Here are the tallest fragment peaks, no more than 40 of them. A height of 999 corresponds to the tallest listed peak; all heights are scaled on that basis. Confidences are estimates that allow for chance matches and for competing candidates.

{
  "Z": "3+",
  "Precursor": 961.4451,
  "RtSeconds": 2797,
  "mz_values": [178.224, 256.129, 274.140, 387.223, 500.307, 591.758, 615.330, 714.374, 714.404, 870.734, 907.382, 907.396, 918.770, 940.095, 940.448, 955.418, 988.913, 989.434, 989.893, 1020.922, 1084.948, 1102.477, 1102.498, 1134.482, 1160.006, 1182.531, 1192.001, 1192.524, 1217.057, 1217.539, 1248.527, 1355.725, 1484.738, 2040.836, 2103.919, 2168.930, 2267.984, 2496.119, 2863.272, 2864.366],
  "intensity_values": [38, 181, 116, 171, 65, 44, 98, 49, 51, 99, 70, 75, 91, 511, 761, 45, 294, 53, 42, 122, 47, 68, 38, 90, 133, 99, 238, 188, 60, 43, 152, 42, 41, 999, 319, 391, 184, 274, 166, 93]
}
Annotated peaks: y7 907.396; y9 1182.531; y9^2 591.758; y16 2040.836; y16^2 1020.922; y17 2168.930; y17^2 1084.948; y18 2267.984; y18^2 1134.482; y19^2 1192.001; y20 2496.119; b3 274.140; b4 387.223; b5 500.307; b6 615.330; b7 714.404; b13 1484.738; y16-CH4SO^2 988.913; y18-CH4SO^2 1102.498; y19-CH4SO^2 1160.006; b3-H2O 256.129
Match: SSVLLDVKPWDDETDM[+15.9949]KEM[+15.9949]ENNVR
Match probability: 90%
Chemical formula: C120H192N32O46S2
Monoisotopic mass: 2881.3110 Da
Mass error: +0.9 ppm
Species: Drosophila melanogaster
Precursor neutral mass: 2881.313 Da

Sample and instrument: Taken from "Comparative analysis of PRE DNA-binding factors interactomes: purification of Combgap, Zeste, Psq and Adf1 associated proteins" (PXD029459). The sample under study is from Drosophila melanogaster. Conditions of this sample: strain: S2 cells; material: nuclear extract; extract: immunoprecipitation eluate. Proteins were subjected to digestion with trypsin. Data were collected on Orbitrap Fusion Lumos.